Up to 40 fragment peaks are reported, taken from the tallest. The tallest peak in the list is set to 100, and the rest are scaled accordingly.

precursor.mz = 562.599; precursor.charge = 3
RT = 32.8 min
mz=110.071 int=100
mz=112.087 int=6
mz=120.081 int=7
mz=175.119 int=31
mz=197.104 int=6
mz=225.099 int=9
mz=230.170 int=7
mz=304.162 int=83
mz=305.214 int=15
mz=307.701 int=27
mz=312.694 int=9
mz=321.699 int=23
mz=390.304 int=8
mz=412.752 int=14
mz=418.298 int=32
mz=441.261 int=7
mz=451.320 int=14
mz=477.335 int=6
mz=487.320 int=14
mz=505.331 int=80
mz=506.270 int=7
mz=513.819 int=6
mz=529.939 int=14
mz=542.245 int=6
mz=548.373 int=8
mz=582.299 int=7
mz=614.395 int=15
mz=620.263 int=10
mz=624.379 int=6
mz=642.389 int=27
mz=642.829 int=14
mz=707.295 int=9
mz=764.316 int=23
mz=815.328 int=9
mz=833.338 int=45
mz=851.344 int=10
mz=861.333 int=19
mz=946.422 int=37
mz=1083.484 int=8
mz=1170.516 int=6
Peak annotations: 175.119 is y1, 304.162 is y2, 620.263 is y6, 707.295 is y7, 764.316 is y8, 418.298 is b1, 505.331 is b2, 642.389 is b3, 321.699 is b3^2+, 833.338 is y9-98, 946.422 is y10-98, 1083.484 is y11-98, 542.245 is y11-98^2+, 1170.516 is y12-98, 487.320 is b2-18, 624.379 is b3-18, 312.694 is b3-18^2+, 412.752 is b5-98^2+, 441.261 is b6-98^2+, 642.829 is b11-98^2+, 390.304 is a1, 477.335 is a2, 614.395 is a3, 529.939 is precursor-98^3+, 197.104 is int SH-28, 225.099 is int SH, 110.071 is immonium H, 112.087 is immonium R-17, 305.214 is cleaved tag
Suggested sequence: (+304.21)-ISHLS(+79.97)GSGSGDER
Match confidence: high, 99%
Modifications: a TMTpro tag on the N-terminus and phosphorylation on S5 | Calculated mass: 1684.7742 Da | Share of listed intensity explained: 85% | Bonds covered: 8 of 12 | Species: Homo sapiens | Stretches of unproven order: L4-S5, G8-D11

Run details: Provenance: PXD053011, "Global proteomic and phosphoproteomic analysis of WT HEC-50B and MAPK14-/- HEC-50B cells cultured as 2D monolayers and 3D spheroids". The specimen is from Homo sapiens. Sample conditions: strain: HEC-50B; material: cells; time: 12 days culture; extract: phosphopeptides (Fe-NTA enrichment); mixed conditions: wild type and MAPK14 knockout, 2D monolayer and 3D spheroid; fraction: 2. The peptides result from digestion with trypsin. Acquisition: HCD on Orbitrap Exploris 480.